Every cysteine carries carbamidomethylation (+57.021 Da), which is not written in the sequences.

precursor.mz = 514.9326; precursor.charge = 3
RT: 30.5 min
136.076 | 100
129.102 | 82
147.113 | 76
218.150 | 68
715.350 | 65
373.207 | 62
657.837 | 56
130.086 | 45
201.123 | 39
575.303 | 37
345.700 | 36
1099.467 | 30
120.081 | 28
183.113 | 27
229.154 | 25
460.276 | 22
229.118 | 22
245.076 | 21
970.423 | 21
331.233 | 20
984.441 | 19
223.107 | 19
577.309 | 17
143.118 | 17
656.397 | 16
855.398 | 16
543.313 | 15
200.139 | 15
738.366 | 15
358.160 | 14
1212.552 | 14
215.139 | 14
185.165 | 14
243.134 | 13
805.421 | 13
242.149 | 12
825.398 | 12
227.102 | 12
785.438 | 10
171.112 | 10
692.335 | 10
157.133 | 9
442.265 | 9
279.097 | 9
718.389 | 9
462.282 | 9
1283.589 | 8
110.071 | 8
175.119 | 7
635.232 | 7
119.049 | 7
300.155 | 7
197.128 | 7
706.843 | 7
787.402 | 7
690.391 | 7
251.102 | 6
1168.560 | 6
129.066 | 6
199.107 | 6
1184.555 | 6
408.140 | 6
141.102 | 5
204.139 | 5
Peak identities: y_1-H2O at 129.102; y_1-NH3 at 130.086; Imm-Y at 136.076; y_1 at 147.113; y_2-H2O at 200.139; a_2 at 201.123; int(EL-CO) at 215.139; y_2 at 218.150; int(YS-CO) at 223.107; b_2 at 229.118; int(EL) at 243.134; int(DE) at 245.076; int(YS) at 251.102; int(YD) at 279.097; y_3 at 331.233; int(DEL) at 358.160; int(YDE) at 408.140; y_4-H2O at 442.265; y_4 at 460.276; y_5 at 575.303; y_11^2+ at 657.837; a_6 at 690.391; y_12-NH3^2+ at 706.843; y_12^2+ at 715.350; b_6 at 718.389; y_6 at 738.366; b_7-H2O at 787.402; b_7 at 805.421; y_7 at 825.398; y_10-NH3 at 1184.555; b_10 at 1212.552
ID: LDLRGYSYDELAK (firm)
Modified residues: none | Calculated mass: 1541.7726 Da | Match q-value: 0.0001 | Protein's organism: Roseburia intestinalis | Stretches of unproven order: L3-Y6

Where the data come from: The sample is from Roseburia intestinalis L1-82. Peptides were generated by digestion with trypsin. Which instrument and fragmentation? Q Exactive and HCD.